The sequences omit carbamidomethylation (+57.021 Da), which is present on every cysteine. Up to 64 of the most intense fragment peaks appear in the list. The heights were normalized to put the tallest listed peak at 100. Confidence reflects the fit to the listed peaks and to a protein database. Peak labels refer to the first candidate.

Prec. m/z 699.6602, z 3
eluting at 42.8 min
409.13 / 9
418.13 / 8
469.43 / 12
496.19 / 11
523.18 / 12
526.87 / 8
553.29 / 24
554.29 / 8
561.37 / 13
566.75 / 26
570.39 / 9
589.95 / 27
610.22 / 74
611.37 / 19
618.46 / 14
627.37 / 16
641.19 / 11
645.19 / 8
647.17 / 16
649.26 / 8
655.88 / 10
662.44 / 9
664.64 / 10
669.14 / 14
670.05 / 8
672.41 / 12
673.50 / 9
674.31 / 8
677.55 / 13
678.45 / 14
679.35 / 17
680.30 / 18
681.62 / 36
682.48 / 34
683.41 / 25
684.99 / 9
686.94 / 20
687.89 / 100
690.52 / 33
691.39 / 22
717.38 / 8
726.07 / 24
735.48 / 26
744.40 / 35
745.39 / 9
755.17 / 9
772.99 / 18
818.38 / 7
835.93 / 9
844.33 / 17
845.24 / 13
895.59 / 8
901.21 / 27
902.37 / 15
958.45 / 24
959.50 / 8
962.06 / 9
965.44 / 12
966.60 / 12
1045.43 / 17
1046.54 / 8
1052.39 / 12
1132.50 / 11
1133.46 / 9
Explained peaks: 409.13 is y3 +FSR | 496.19 is y4 +S | 553.29 is y5 +G | 610.22 is y6 +G | 844.33 is y8 +FS | 901.21 is y9 +G | 958.45 is y10 +G | 1045.43 is y11 +S | 523.18 is y11²⁺ | 1132.50 is y12 +S | 566.75 is y12²⁺ | 726.07 is y16²⁺ | 647.17 is b7 | 818.38 is b10 +GGG | 965.44 is b11 +F | 1052.39 is b12 +S | 526.87 is b12²⁺ | 570.39 is b13²⁺ +S | 627.37 is b15²⁺ +GG | 744.40 is b17²⁺ +FS | 772.99 is b18²⁺ +G | 962.06 is y21²⁺ or b22²⁺ | 554.29 is y5+i | 611.37 is y6+i | 902.37 is y9+i | 959.50 is y10+i | 1046.54 is y11+i | 1133.46 is y12+i
Candidates:
1. SSSKGSIGGGFSSGGFSGGSFSR (uncertain, 50%)
2. SSSKGSLGGGFSSGGFSGGSFSR (uncertain, 50%)
Mass alone cannot separate the I and L versions.
Neutral mass: 2095.959 Da

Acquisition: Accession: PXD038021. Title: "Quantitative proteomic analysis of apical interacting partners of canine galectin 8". The sample material stems from Canis lupus familiaris. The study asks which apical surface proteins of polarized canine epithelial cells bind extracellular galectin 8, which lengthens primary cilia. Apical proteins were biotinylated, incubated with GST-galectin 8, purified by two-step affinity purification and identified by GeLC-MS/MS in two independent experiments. Experimental condition: treatment: GST-galectin 8 pull-down; extract: apical biotinylation and two-step affinity purification. Digestion: trypsin. The peptide ions were fragmented by CID; the mass spectrometer was LTQ Orbitrap Elite. MS2 resolution: low (0.5 m/z tolerance).